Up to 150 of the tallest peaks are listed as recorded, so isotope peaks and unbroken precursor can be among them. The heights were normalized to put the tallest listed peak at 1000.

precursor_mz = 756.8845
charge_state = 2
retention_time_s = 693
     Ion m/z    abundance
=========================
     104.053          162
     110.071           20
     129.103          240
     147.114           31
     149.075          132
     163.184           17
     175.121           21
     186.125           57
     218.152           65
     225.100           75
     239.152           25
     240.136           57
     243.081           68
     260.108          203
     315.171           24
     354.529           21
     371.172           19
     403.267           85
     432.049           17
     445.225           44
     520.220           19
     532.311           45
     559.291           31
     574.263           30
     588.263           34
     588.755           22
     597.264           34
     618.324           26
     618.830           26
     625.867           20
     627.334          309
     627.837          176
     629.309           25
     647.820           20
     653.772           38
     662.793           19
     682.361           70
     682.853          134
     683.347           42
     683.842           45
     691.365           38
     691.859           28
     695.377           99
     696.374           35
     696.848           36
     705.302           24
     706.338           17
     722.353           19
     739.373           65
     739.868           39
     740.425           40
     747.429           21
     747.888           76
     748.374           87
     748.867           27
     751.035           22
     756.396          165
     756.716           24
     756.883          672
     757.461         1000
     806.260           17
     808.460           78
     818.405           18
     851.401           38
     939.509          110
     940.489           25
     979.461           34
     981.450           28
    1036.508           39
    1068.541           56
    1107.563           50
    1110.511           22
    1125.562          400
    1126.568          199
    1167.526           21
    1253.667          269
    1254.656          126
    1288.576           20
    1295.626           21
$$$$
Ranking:
  MQKGEMLYEGKAK	confident
Modifications: none; Molecular formula: C65H109N17O20S2; Precursor error: +4.5 ppm; Matched intensity: 63%; Bond coverage: 12 of 12; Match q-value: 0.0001; Protein match: Phosphoribosylaminoimidazole-succinocarboxamide synthase (purC, A0A1M6IVI9); Neutral mass: 1511.754 Da
Matched peaks:
m/z 147.114: y1
m/z 218.152: y2
m/z 403.267: y4
m/z 532.311: y5
m/z 695.377: y6
m/z 808.460: y7
m/z 939.509: y8
m/z 1068.541: y9
m/z 1125.562: y10
m/z 1253.667: y11
m/z 627.334: y11^2
m/z 691.365: y12^2
m/z 260.108: b2
m/z 445.225: b4
m/z 574.263: b5
m/z 705.302: b6
m/z 818.405: b7
m/z 981.450: b8
m/z 1110.511: b9
m/z 1167.526: b10
m/z 1295.626: b11
m/z 683.842: b12^2
m/z 129.103: y1-H2O
m/z 1107.563: y10-H2O
m/z 618.324: y11-H2O^2
m/z 618.830: y11-NH3^2
m/z 682.361: y12-H2O^2
m/z 682.853: y12-NH3^2
m/z 243.081: b2-NH3
m/z 371.172: b3-NH3
m/z 747.888: p-H2O^2
m/z 748.374: p-NH3^2
m/z 756.883: p^2
m/z 186.125: KG internal
m/z 315.171: KGE internal
m/z 104.053: imm. M
m/z 627.837: y11^2+i
m/z 696.374: y6+i
m/z 1126.568: y10+i

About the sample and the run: Derived from Desulfofundulus sp. TPOSR. Sample conditions: strain: TPOSR (DSM 110707); genome: GCF_011393055.1; material: cells; treatment: lactate (20 mM) as electron donor; time: mid-exponential phase. Proteolysis was carried out with trypsin. Mass spectrometer: Orbitrap Exploris 480. Fragmentation method: HCD.